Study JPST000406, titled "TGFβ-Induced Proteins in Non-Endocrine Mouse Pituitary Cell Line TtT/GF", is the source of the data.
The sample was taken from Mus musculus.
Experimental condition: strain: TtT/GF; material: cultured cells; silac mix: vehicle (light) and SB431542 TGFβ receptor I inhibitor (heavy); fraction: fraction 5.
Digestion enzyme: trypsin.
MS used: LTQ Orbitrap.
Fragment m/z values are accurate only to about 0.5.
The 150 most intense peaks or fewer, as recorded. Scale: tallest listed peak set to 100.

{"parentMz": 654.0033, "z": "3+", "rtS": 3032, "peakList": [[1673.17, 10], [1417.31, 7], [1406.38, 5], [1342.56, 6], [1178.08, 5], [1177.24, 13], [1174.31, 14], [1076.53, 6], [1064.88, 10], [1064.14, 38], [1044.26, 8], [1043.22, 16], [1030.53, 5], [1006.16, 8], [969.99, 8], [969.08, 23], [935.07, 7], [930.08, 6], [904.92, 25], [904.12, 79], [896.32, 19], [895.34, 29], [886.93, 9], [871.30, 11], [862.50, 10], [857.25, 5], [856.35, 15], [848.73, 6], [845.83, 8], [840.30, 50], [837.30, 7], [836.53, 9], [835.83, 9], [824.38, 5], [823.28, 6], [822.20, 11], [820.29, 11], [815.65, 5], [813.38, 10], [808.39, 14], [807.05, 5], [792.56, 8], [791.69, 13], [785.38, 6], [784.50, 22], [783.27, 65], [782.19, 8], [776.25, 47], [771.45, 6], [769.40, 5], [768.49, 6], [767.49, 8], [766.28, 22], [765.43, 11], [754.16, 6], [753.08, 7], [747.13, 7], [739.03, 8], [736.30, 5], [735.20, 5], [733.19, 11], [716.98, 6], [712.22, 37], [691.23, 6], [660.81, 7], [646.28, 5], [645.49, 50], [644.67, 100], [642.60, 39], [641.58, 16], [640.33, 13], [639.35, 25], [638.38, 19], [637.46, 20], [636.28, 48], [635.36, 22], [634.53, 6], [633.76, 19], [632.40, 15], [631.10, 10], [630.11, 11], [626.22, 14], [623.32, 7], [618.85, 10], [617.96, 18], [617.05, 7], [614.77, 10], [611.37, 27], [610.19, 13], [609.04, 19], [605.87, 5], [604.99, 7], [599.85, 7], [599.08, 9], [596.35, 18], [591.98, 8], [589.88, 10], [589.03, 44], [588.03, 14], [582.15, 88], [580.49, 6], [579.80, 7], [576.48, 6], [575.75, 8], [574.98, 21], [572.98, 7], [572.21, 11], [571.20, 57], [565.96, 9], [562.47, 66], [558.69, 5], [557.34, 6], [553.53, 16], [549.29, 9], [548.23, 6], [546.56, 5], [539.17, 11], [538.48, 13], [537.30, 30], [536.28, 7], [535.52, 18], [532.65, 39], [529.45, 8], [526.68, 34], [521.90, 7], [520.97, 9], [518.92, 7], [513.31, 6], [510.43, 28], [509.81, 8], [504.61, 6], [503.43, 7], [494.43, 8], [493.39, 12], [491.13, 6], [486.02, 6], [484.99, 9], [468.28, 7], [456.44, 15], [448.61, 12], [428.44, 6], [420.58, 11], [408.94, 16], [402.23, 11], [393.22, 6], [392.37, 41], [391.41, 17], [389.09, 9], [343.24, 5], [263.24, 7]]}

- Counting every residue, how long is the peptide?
  A total of 17 residues.

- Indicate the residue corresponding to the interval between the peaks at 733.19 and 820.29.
  Between the peaks lies a gap of 87.10, matching serine (S), for which the residue mass is 87.03.

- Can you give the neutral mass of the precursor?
  Neutral mass: 1958.988 Da; formula: (m/z − 1.00728) × 3.

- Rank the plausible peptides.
  SMIK(+6.02)PAVSDEIMDQQQK(+6.02)
P(correct): 0.99
Next best: none found

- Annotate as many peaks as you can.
  392.37 [y6²⁺]; 448.61 [y7²⁺]; 468.28 [b9²⁺]; 513.31 [y8²⁺]; 532.65 [b10²⁺]; 537.30 [y4]; 538.48 [y4+i]; 571.20 [y9²⁺]; 589.03 [b11²⁺]; 712.22 [b13²⁺]; 733.19 [b7]; 766.28 [y6-NH3]; 776.25 [b14²⁺]; 783.27 [y6]; 820.29 [b8]; 840.30 [b15²⁺]; 871.30 [y15²⁺]; 895.34 [b16-H2O²⁺]; 904.12 [b16²⁺]

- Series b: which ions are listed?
  b7, b8, b9, b10, b11, b13, b14, b15 and b16.

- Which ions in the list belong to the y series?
  y4, y6, y7, y8, y9 and y15.

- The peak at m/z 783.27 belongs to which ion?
  What appears at m/z 783.27 is y6, namely the last 6 residues (MDQQQK), charge 1+.